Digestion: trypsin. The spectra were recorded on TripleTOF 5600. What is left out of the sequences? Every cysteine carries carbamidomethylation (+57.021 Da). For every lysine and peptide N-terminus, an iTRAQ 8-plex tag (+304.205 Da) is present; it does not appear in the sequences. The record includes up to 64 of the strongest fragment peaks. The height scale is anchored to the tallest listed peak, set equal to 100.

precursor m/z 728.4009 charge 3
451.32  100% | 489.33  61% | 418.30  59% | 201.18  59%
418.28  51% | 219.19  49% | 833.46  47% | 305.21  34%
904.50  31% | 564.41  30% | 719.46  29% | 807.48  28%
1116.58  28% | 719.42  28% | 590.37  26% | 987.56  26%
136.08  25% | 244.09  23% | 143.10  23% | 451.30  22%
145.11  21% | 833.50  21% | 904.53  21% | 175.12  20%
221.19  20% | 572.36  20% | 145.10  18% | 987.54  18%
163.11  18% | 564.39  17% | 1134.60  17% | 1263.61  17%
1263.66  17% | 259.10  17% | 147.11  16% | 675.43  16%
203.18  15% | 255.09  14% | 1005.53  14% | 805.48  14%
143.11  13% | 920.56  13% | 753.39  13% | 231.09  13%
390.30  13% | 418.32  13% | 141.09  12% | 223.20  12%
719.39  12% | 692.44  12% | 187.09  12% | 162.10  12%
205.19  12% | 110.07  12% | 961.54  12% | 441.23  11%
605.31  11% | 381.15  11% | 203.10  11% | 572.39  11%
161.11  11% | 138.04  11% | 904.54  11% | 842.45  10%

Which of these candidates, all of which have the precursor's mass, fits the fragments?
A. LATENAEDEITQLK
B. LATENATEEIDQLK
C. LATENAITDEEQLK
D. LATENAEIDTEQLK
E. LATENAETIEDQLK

The answer is LATENATEEIDQLK, option B. Matched b and y ion counts: 8 for A, 13 for B, 8 for C, 8 for D and 10 for E.

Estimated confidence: high, 99%
Ion assignments: 451.32 = y1 | 564.41 = y2 | 807.48 = y4 | 920.56 = y5 | 418.30 = b1 | 489.33 = b2 | 590.37 = b3 | 719.42 = b4 | 833.46 = b5 | 904.50 = b6 | 1005.53 = b7 | 1134.60 = b8 | 1263.66 = b9 | 675.43 = y3-NH3 | 987.54 = b7-H2O | 1116.58 = b8-H2O | 390.30 = a1 | 305.21 = cleaved tag